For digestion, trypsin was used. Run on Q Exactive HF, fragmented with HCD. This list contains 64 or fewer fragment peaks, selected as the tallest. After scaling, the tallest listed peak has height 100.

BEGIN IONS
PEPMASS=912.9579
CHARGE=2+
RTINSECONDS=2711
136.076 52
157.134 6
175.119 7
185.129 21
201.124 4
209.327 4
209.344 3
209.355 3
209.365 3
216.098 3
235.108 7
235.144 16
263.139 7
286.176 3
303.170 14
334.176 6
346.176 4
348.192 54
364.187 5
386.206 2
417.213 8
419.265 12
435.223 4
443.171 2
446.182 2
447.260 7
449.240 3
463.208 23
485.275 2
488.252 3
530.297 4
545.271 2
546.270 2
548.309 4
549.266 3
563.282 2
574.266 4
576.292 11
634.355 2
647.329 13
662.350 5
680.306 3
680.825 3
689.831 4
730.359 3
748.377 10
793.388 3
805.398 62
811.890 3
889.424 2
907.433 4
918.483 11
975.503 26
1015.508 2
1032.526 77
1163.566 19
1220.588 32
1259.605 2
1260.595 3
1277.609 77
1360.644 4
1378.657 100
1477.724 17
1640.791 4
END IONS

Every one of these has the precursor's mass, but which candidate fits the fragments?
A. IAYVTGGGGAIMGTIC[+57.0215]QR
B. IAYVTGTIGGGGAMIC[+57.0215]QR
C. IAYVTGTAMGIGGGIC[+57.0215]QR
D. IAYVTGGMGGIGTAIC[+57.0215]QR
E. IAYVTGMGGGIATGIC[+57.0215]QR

D
Match counts for b and y ions: 15 for A, 13 for B, 13 for C, 24 for D and 21 for E.

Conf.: 0.99
Explained peaks: 1378.657 is y14, 1032.526 is y10, 1277.609 is y13, 805.398 is y7, 348.192 is b3, 136.076 is immonium Y, 1220.588 is y12, 975.503 is y9, 463.208 is y3, 185.129 is b2, 1163.566 is y11, 1477.724 is y15, 235.144 is YV-CO internal, 647.329 is y5, 419.265 is a4, 576.292 is y4, 918.483 is y8, 748.377 is y6, 235.108 is AY internal, 447.260 is b4, 175.119 is y1, 263.139 is YV internal, 157.134 is a2, 334.176 is AYV internal, 364.187 is YVT internal, 662.350 is b7, 907.433 is b10, 1360.644 is y14-H2O, 201.124 is VT internal, 1640.791 is y16, 346.176 is YVT-H2O internal, 435.223 is AYVT internal, 530.297 is b5-H2O, 689.831 is y14++, 548.309 is b5, 793.388 is b8, 680.825 is y14-H2O++, 811.890 is y16-H2O++, 488.252 is y9++, 216.098 is TGG internal, 286.176 is TAI internal, 1015.508 is y10-NH3, 1259.605 is y13-H2O, 889.424 is b10-H2O, 446.182 is y3-NH3, 634.355 is a7